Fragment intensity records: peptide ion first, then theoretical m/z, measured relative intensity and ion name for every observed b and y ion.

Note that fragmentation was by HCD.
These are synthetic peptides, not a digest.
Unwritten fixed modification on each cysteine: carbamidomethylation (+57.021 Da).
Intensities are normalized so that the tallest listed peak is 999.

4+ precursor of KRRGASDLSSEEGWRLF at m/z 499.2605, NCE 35
166.086 280 y(1)
257.812 20 b(7)^3+
279.170 50 y(2)
311.179 30 y(4)^2+
324.518 10 b(9)^3+
339.690 50 y(5)^2+
386.215 999 b(7)^2+
435.271 250 y(3)
442.757 240 b(8)^2+
486.273 240 b(9)^2+
529.789 220 b(10)^2+
572.624 130 b(15)^3+
594.310 769 b(11)^2+
621.351 180 y(4)
658.831 90 b(12)^2+
678.372 539 y(5)
687.342 60 b(13)^2+
807.415 180 y(6)
936.457 20 y(7)

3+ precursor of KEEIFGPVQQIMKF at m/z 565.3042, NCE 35
166.086 300 y(1)
258.145 60 b(2)
294.181 490 y(2)
324.174 20 b(5)^2+
352.684 70 b(6)^2+
387.187 60 b(3)
397.715 20 y(6)^2+
401.211 90 b(7)^2+
425.222 250 y(3)
450.745 20 b(8)^2+
495.776 80 y(8)^2+
500.271 240 b(4)
514.774 20 b(9)^2+
524.286 10 y(9)^2+
538.306 140 y(4)
578.803 50 b(10)^2+
635.346 10 b(11)^2+
647.340 130 b(5)
666.364 140 y(5)
704.361 999 b(6)
794.423 150 y(6)
801.414 20 b(7)
893.491 50 y(7)
900.483 160 b(8)
990.544 20 y(8)
1028.541 40 b(9)
1047.566 20 y(9)
1156.600 40 b(10)

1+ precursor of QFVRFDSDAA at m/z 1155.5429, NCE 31
276.134 110 b(2)
375.203 40 b(3)
531.304 100 b(4)
678.372 30 b(5)
781.348 30 y(7)
793.399 559 b(6)
880.431 70 b(7)
995.458 999 b(8)
1066.495 80 b(9)

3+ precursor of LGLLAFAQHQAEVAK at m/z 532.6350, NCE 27
147.113 60 y(1)
171.113 160 b(2)
218.150 80 y(2)
284.197 370 b(3)
317.218 50 y(3)
391.711 40 y(7)^2+
397.281 30 b(4)
446.261 20 y(4)
455.741 20 y(8)^2+
468.318 20 b(5)
476.274 30 b(9)^2+
491.259 140 y(9)^2+
517.298 30 y(5)
564.793 410 y(10)^2+
600.312 999 y(11)^2+
645.357 40 y(6)
656.854 689 y(12)^2+
713.396 210 y(13)^2+
741.907 579 y(14)^2+
782.416 70 y(7)
910.474 30 y(8)
981.511 40 y(9)
1128.580 20 y(10)
1199.617 10 y(11)